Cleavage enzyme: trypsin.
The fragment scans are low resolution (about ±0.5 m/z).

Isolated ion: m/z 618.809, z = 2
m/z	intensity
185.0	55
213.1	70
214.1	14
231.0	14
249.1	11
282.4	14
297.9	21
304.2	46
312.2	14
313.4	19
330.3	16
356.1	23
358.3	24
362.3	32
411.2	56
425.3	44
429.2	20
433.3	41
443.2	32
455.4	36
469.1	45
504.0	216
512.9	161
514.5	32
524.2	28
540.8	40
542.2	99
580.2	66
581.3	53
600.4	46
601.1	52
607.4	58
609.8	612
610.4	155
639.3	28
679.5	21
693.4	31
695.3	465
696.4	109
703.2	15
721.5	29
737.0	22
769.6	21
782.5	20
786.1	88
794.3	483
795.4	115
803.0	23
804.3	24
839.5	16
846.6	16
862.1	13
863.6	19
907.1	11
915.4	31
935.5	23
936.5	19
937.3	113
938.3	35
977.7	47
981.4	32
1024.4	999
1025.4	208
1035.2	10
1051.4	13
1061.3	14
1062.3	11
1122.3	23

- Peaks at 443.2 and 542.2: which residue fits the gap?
  The peaks are 99.0 apart, matching valine (V) with residue mass 99.1.

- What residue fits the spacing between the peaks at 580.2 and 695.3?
  Gap 115.1: aspartate (D), residue mass 115.0.

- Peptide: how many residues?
  The peptide is 10 residues long.

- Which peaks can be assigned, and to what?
  y2 304.2, y4 580.2, y5 695.3, y6 794.3, y7 937.3, y8 1024.4, y8²⁺ 512.9, b2 213.1, b4 443.2, b5 542.2, b7 804.3, b4-H2O 425.3, b5-H2O 524.2, b6-H2O 639.3, b8-H2O 915.4, p-H2O²⁺ 609.8, y5 iso1 696.4, y6 iso1 795.4, y7 iso1 938.3, y8 iso1 1025.4

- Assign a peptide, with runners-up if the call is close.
  VLSE[+14.0157]VDFEER
Reliability: 90%

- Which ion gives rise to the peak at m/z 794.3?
  Peak at m/z 794.3, assigned y6: the last 6 residues (VDFEER), charge 1+.